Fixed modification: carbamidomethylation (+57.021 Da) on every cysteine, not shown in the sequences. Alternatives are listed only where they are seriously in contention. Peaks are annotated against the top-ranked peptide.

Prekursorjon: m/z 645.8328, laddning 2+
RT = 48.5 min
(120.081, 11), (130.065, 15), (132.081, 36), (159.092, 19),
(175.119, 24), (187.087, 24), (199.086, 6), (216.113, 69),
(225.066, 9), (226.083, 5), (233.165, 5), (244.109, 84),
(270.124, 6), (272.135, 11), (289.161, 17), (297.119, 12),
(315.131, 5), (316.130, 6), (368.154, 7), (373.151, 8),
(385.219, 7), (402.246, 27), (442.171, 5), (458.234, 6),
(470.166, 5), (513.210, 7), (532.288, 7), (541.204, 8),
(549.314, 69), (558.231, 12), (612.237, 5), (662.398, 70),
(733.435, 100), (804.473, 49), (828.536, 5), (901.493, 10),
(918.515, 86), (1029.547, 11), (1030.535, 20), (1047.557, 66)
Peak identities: y1 = 175.119; y2 = 289.161; y3 = 402.246; y4 = 549.314; y5 = 662.398; y6 = 733.435; y7 = 804.473; y8 = 918.515; y9 = 1047.557; b2 = 244.109; b3 = 373.151; b5 = 558.231; y2-NH3 = 272.135; y3-NH3 = 385.219; y4-NH3 = 532.288; y8-NH3 = 901.493; y9-H2O = 1029.547; y9-NH3 = 1030.535; b4-NH3 = 470.166; b5-NH3 = 541.204; b6-NH3 = 612.237; a2 = 216.113; ENA-H2O internal = 297.119; ENA internal = 315.131; WE internal = 316.130; immonium F = 120.081; immonium W = 159.092
Sequences that fit: {"GWENAALFLNR": 0.99}
Mods: none; Elemental formula: C59H87N17O16; Monoisotopic mass: 1289.6517 Da; Precursor error: -0.5 ppm; Bonds covered: 9 of 10; Precursor neutral mass: 1289.651 Da

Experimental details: Sample details: run type: standard. Fragmentation was done with HCD. Sample: chemically synthesised peptides.